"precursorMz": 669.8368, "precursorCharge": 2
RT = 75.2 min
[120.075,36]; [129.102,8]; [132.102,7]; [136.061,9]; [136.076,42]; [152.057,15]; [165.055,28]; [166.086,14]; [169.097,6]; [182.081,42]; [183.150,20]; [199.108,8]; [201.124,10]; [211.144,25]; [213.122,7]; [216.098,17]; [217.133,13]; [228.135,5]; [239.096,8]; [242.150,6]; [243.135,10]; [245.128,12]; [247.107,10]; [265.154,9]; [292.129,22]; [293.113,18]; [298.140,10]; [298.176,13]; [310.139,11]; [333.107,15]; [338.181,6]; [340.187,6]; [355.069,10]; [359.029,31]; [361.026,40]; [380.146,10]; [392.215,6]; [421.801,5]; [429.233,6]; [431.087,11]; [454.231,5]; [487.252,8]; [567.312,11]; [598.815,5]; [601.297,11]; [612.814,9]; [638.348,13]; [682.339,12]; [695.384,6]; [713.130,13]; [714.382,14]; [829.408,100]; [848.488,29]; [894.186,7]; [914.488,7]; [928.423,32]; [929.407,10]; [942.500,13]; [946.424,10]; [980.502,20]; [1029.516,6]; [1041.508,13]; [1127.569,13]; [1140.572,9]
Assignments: Y immonium 136.076, y1 182.081, a2 217.133, b2 245.128, y2-H2O 292.129, y2-NH3 293.113, y2 310.139, int(PLE) 340.187, y3-NH3 380.146, int(LDLS) 429.233, int(PLEN) 454.231, b4 487.252, int(PLENL) 567.312, b5 601.297, int(PLENLD) 682.339, b6 714.382, b7 829.408, b8 942.500, b9 1029.516
Candidates: {"FPLENLDLSQY": "99%"}
Calculated mass: 1337.6503 Da; Precursor error: +6.5 ppm; Protein match: Ubiquitin carboxyl-terminal hydrolase 8 (USP8, P40818); Residues: 1030-1040; Residues whose order the peaks leave open: F1-P2, L3-E4

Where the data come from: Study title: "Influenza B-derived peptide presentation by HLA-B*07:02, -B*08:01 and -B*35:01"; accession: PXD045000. The origin of the sample is Homo sapiens. Sample conditions: strain: C1R.B*35:01; material: B-lymphoblastoid cells; genotype: transfected with HLA-B*35:01; treatment: uninfected; extract: HLA class I peptides immunopurified with W6/32 antibody; fraction: pool 4. The peptides were not produced by a protease digestion step. The instrument used was Q Exactive.